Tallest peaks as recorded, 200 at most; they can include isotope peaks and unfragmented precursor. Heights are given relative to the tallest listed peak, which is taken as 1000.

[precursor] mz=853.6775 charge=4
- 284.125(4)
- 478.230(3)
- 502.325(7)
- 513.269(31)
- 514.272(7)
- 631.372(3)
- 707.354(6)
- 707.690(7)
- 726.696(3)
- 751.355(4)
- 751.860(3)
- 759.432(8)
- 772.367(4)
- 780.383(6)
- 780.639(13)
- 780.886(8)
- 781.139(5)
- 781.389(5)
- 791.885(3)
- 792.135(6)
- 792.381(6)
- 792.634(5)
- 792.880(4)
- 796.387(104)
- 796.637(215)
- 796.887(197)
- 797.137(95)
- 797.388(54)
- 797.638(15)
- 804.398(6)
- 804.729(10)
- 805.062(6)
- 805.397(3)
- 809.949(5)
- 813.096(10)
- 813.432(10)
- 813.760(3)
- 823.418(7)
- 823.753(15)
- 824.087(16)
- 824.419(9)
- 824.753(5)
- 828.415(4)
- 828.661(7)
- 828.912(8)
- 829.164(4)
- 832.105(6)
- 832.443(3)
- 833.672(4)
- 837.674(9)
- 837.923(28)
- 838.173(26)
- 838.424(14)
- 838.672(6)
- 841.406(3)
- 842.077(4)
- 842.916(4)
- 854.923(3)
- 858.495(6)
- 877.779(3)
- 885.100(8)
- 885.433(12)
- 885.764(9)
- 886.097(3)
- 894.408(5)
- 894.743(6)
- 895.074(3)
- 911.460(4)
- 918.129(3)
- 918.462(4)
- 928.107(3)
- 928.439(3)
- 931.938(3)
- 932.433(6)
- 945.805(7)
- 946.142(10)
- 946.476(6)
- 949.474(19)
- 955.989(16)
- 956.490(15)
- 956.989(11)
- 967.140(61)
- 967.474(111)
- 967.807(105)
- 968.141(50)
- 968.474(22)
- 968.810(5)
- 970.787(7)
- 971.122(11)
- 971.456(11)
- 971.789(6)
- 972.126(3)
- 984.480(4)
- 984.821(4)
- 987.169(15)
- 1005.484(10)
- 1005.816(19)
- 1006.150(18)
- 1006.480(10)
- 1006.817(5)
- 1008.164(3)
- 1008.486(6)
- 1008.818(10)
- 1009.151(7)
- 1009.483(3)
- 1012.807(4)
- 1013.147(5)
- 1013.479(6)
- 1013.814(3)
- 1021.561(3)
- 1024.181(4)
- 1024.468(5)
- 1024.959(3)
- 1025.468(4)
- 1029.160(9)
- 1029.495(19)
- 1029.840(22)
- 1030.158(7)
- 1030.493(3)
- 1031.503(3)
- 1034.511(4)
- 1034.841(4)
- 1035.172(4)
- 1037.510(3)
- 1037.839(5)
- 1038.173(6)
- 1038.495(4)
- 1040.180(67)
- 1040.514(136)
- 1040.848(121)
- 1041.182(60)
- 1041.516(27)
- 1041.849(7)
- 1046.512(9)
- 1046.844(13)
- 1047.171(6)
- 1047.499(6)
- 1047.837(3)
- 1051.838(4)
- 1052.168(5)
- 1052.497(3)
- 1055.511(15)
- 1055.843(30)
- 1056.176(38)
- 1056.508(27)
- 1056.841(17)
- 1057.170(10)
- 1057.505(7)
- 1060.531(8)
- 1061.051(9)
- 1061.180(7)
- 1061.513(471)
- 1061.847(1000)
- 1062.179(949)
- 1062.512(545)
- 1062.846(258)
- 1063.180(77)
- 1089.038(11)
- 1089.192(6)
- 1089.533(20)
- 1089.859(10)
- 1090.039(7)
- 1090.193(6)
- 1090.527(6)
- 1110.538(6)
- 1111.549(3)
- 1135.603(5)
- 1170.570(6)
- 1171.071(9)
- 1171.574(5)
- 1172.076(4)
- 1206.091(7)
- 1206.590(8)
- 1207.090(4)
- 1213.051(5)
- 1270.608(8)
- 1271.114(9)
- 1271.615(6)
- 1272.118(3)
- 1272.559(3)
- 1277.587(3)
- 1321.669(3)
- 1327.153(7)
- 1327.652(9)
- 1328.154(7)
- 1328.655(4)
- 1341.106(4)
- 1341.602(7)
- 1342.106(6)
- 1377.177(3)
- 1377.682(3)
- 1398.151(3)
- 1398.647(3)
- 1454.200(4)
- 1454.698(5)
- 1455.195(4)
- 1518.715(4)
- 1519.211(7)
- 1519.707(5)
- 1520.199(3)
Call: no reliable match
Precursor neutral mass: 3410.681 Da

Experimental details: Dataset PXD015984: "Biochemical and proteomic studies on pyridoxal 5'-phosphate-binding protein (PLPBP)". Sample source (organism): Homo sapiens. Structural study of the conserved pyridoxal 5'-phosphate-binding protein (PLPBP, PROSC) using cross-linking mass spectrometry. The protein was cross-linked with DSSO at two ratios, and the dimer and monomer forms were analysed by EThcD or MS3-based acquisition. The digesting enzyme was trypsin. Precursors were fragmented using CID; instrument: Orbitrap Fusion ETD.